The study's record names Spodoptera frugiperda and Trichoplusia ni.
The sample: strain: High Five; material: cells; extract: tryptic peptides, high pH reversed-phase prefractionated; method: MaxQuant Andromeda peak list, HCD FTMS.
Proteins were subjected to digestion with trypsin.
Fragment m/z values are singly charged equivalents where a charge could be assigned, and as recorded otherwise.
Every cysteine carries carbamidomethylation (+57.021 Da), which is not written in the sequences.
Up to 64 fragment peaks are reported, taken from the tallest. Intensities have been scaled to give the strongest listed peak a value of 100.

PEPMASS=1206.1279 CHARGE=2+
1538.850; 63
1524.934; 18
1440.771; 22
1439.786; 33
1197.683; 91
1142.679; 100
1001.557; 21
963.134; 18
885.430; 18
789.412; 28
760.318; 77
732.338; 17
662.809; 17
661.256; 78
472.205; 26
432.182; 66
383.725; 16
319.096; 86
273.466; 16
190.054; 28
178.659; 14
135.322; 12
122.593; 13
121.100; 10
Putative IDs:
* [Acetyl]-M[Oxidation]ELNDVIVNQPVVIDNGSGVIK - highly likely
Chemical formula: C104H175N27O36S | Theoretical neutral mass: 2410.2414 Da | Precursor error: -0.1 ppm | Bonds covered: 10 of 21
Ions assigned:
* 190.054 = b(1)
* 319.096 = b(2)
* 432.182 = b(3)
* 472.205 = internal ELND
* 661.256 = b(5)
* 760.318 = b(6)
* 789.412 = y(8)
* 1001.557 = y(10)
* 1197.683 = y(12)
* 1439.786 = y(14)
* 1538.850 = y(15)